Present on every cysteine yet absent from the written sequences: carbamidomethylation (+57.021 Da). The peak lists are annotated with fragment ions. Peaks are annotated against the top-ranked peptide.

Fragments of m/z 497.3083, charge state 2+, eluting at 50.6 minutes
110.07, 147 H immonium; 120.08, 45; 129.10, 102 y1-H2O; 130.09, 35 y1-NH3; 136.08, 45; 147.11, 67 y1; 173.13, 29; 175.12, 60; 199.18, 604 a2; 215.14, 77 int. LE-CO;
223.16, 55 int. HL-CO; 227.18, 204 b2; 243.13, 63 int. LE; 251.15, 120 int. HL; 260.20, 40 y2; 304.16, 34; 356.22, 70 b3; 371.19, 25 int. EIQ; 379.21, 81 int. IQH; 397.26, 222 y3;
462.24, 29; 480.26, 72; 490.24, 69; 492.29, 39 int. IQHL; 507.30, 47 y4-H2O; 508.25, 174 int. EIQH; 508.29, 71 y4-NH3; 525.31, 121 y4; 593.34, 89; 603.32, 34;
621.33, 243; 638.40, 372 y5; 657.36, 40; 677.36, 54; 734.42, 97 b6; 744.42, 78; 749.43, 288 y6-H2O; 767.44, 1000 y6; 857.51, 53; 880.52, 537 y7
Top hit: LLEIQHLK (secure, 99%)
Mods: none
Calculated mass: 992.6019 Da
Bond coverage: 7 of 7
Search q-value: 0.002
Residues the ladder does not order: none

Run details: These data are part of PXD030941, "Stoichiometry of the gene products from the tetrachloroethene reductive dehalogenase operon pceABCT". The protein sample was treated with trypsin for digestion. Instrument used: Orbitrap Exploris 480.